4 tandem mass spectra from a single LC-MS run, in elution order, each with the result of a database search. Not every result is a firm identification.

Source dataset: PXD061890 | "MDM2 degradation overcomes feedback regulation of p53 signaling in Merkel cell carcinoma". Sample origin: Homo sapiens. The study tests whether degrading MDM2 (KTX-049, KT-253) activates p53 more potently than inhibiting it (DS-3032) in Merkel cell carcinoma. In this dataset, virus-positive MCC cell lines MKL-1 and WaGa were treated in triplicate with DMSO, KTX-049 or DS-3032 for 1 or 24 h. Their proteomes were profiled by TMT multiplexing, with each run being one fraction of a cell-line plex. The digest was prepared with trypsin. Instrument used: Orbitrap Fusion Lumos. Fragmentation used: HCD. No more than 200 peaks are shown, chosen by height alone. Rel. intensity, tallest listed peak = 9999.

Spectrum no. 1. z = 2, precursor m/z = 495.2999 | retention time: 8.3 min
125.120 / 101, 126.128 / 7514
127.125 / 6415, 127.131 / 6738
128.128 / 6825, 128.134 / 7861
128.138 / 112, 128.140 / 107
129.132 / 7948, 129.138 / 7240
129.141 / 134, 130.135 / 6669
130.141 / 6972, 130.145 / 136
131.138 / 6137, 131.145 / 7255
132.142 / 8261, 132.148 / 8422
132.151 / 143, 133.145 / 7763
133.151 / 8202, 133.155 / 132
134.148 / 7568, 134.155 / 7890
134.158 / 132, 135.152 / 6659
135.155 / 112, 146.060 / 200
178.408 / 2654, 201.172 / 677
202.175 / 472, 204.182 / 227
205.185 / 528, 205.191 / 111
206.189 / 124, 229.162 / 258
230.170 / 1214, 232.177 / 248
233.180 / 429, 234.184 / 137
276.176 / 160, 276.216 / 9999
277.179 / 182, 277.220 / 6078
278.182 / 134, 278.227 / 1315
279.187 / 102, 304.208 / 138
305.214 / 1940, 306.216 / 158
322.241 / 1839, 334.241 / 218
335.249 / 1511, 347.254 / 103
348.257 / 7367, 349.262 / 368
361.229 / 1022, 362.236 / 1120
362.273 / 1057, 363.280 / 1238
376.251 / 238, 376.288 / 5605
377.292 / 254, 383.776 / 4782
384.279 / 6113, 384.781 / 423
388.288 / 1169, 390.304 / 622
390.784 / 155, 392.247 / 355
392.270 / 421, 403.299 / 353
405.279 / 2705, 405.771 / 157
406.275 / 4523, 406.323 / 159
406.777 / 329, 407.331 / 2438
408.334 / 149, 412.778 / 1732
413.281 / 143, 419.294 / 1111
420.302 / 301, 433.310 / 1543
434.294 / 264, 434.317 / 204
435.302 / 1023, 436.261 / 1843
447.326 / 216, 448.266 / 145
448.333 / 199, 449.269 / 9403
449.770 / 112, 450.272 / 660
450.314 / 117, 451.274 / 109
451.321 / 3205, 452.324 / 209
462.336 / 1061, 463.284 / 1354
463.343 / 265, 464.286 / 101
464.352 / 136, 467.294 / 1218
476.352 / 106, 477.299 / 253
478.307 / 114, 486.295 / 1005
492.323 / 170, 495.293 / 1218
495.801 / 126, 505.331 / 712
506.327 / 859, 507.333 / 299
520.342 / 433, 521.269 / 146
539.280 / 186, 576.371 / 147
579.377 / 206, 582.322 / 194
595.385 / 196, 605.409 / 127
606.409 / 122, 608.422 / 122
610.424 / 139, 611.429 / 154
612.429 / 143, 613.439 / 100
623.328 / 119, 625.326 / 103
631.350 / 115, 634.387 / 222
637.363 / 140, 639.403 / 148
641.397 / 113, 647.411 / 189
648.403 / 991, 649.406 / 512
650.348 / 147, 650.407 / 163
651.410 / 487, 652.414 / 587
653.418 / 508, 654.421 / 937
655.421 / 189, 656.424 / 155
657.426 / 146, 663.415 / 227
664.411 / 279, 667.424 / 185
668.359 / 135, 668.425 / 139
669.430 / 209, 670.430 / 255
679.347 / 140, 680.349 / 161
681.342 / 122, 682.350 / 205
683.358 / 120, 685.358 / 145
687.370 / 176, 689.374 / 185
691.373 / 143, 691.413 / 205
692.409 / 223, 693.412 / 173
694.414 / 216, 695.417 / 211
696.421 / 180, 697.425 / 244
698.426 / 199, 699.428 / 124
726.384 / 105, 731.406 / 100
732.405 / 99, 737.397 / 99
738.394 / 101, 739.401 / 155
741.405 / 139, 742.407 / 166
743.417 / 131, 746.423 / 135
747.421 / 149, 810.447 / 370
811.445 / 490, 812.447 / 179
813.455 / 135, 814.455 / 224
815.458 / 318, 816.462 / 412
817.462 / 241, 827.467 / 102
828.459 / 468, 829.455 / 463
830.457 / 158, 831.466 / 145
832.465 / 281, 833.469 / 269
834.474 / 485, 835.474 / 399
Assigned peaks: none made
Possible sequences: no peptide assigned
Measured neutral mass: 988.585 Da

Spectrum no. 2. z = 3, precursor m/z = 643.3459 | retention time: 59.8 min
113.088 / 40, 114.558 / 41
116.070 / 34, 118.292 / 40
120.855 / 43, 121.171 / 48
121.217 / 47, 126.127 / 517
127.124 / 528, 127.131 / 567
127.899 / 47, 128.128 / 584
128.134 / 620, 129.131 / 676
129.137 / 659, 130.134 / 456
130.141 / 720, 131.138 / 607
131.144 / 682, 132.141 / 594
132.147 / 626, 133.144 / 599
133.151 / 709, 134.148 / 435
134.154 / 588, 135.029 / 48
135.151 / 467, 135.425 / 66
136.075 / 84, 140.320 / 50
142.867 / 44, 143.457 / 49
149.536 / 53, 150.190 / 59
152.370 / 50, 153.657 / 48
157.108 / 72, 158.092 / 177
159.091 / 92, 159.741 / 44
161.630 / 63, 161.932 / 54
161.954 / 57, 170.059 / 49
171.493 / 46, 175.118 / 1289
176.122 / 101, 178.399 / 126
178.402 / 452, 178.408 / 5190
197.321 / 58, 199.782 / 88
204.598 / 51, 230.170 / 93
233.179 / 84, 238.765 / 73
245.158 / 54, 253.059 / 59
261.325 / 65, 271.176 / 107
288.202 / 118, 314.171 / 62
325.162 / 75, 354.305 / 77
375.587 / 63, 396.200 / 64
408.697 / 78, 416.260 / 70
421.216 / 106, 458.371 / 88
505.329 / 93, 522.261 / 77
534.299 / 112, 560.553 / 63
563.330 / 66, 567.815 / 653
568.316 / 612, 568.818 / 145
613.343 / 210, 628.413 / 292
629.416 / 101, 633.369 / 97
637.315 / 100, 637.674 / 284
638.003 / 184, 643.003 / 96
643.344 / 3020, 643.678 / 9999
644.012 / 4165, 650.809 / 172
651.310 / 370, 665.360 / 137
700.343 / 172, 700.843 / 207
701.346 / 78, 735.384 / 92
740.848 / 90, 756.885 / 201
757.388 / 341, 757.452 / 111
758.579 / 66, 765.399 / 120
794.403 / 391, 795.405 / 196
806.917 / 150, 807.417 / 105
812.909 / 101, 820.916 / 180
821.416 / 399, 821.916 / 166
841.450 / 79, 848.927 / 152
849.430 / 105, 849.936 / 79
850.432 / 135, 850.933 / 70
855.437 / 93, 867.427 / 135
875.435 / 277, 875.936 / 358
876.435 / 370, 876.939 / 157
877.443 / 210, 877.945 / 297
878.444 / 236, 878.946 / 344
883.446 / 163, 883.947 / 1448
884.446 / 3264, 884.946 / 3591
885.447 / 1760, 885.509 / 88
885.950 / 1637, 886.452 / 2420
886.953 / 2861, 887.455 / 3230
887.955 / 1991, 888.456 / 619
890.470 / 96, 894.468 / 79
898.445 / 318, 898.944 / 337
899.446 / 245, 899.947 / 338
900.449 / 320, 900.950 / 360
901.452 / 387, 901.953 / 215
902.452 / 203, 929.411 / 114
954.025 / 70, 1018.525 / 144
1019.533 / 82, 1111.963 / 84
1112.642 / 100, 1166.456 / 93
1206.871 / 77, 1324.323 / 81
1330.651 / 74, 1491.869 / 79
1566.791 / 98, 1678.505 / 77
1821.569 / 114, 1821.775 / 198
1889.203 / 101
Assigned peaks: none made
Possible sequences: none found
Measured neutral mass: 1927.016 Da

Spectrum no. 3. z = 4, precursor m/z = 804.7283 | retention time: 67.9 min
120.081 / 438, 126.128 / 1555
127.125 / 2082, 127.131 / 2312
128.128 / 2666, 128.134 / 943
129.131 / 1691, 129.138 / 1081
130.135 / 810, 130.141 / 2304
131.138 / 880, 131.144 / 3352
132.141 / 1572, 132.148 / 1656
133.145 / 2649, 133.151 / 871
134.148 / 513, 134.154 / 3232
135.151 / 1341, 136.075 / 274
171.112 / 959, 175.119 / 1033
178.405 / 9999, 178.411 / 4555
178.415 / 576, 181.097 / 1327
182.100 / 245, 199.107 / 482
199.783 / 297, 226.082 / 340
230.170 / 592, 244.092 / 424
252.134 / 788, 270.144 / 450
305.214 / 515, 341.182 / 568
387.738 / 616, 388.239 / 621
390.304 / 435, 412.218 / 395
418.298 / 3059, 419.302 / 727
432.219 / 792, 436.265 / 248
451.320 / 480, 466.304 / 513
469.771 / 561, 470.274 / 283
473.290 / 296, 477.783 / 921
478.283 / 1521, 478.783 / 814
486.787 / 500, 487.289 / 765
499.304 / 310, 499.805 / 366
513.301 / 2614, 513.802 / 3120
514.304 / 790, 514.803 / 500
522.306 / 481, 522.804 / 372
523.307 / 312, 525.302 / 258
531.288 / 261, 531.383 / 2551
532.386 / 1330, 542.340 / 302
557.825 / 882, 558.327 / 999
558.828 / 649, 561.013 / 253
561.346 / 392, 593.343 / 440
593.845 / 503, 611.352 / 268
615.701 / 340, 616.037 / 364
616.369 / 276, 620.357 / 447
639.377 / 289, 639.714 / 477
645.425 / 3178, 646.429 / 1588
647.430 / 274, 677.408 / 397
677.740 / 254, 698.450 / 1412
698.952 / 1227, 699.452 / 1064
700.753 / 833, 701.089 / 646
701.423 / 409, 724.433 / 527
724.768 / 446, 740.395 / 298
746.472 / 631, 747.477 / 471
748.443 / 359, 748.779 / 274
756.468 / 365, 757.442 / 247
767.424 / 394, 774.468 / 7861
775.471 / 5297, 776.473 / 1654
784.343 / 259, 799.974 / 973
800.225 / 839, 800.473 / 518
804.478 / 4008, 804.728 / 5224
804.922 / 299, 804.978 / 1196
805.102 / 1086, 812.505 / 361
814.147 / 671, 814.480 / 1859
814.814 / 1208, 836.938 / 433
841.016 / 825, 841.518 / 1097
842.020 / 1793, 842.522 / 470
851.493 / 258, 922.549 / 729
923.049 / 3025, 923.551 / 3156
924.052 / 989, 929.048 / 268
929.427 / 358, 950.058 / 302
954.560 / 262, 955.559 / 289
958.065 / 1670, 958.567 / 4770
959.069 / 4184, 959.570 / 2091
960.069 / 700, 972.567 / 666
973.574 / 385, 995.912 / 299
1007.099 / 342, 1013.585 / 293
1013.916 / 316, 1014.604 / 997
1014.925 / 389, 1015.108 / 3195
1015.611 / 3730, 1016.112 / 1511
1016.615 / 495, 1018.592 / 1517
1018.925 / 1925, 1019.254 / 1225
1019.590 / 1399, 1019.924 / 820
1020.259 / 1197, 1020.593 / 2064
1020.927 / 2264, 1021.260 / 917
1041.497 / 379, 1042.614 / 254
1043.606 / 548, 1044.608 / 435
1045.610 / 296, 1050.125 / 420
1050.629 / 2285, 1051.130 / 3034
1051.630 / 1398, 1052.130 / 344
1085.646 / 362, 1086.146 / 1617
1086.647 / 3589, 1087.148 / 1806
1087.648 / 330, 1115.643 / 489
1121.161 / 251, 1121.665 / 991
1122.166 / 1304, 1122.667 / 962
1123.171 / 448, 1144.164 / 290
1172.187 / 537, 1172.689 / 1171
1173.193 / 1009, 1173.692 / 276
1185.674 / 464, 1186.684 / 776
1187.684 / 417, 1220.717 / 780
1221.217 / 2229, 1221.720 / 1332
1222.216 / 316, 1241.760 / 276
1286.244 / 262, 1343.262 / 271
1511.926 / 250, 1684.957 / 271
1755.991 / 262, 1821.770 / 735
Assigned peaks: none made
Possible sequences: no peptide assigned
Measured neutral mass: 3214.884 Da
A peptide near this m/z would explain some peaks: (tmtpro)-IINEPTAAAIAYGLDK(tmtpro)K(tmtpro)VGAER (4+, m/z 803.98): y1 175.12, y4 432.22, y5 531.29, b2 531.38, b3 645.43, b4 774.47, b6 972.57, b7 1043.61, b9 1185.67

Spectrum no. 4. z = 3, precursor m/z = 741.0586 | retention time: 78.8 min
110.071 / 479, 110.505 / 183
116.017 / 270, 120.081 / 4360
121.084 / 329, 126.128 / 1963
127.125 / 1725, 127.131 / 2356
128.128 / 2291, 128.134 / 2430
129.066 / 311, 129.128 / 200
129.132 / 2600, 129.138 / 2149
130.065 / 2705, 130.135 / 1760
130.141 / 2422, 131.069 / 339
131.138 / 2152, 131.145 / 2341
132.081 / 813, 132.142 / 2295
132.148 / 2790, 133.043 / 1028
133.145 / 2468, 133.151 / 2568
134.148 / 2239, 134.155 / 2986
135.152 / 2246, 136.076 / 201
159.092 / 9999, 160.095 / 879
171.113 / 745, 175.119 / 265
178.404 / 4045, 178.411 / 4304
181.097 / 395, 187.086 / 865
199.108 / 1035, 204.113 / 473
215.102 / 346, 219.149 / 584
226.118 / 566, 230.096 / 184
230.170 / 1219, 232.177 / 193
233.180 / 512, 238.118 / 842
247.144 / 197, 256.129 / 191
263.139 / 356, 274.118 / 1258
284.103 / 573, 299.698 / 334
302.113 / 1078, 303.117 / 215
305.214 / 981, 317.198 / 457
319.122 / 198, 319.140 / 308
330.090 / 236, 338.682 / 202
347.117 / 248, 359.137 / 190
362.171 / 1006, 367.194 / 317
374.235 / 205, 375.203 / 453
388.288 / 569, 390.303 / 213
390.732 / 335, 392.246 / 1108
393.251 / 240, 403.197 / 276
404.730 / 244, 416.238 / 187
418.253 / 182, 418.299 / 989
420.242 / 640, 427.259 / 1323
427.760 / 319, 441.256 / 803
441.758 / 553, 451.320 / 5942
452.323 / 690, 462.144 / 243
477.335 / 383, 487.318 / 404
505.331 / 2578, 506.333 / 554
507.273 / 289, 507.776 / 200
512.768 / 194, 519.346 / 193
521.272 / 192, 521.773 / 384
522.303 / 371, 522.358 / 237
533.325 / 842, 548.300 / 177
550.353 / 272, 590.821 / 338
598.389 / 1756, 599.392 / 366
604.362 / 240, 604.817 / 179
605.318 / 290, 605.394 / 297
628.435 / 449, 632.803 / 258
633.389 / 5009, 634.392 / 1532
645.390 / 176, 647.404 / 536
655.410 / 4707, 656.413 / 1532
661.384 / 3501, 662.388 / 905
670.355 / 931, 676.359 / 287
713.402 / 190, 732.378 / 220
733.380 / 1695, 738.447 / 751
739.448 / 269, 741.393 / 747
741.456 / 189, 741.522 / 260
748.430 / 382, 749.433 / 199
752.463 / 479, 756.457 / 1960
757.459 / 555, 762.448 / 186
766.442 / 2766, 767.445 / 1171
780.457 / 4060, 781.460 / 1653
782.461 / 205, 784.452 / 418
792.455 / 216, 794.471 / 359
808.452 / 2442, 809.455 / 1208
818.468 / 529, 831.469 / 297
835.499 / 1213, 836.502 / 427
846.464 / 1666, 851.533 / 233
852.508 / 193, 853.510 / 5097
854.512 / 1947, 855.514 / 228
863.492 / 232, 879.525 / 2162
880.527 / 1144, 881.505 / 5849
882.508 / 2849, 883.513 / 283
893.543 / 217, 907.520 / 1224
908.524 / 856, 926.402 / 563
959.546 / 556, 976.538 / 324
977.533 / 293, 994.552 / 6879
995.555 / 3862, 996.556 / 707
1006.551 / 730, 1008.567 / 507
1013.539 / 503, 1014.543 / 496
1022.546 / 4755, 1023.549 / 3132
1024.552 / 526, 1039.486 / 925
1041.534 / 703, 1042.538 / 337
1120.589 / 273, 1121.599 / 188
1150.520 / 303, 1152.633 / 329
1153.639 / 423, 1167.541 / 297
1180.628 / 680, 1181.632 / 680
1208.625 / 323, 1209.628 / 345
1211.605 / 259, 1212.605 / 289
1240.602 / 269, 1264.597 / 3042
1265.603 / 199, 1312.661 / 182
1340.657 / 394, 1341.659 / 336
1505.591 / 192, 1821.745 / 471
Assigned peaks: none made
Possible sequences: unidentified
Measured neutral mass: 2220.154 Da